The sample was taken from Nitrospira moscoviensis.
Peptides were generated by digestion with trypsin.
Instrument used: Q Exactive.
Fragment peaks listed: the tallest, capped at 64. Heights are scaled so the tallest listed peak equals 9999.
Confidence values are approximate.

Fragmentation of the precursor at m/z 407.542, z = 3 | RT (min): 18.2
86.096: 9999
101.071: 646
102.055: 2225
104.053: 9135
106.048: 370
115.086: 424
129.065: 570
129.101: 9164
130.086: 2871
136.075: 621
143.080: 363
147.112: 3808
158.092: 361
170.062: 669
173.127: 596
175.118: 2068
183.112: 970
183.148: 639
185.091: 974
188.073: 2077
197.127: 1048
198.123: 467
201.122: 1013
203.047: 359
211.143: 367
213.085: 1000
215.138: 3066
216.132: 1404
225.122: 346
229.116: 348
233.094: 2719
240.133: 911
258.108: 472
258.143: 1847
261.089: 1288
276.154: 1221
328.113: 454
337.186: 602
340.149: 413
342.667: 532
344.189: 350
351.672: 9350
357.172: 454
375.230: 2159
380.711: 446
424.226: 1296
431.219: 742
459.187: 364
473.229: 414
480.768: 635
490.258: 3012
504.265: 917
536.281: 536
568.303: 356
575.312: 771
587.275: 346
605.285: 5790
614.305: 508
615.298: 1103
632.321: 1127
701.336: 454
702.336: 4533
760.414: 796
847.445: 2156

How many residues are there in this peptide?
Length: 10 residues.

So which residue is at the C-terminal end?
That is lysine (K).

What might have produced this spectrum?
MEISKQEVEK
How sure: high, 99%

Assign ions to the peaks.
86.096 imm. L/I, 101.071 imm. Q, 102.055 imm. E, 104.053 imm. M, 129.101 y(1)-H2O, 130.086 y(1)-NH3, 147.112 y(1), 173.127 internal IS-CO, 183.112 internal IS-H2O, 198.123 internal SK-H2O, 201.122 internal IS, 216.132 internal SK, 229.116 internal EV, 233.094 a(2), 258.108 internal QE, 258.143 y(2)-H2O, 261.089 b(2), 276.154 y(2), 344.189 internal SKQ, 357.172 internal QEV, 380.711 y(6)^2, 424.226 y(7)^2, 473.229 internal SKQE, 480.768 y(8)^2, 504.265 y(4), 536.281 y(9)-H2O^2, 614.305 y(5)-H2O, 615.298 y(5)-NH3, 632.321 y(5), 760.414 y(6), 847.445 y(7)
Likely interfering peptide: LPDDTVR/2 at m/z 408.21, with 175.118 y(1), 211.143 b(2), 375.230 y(3), 490.258 y(4), 605.285 y(5), 702.336 y(6)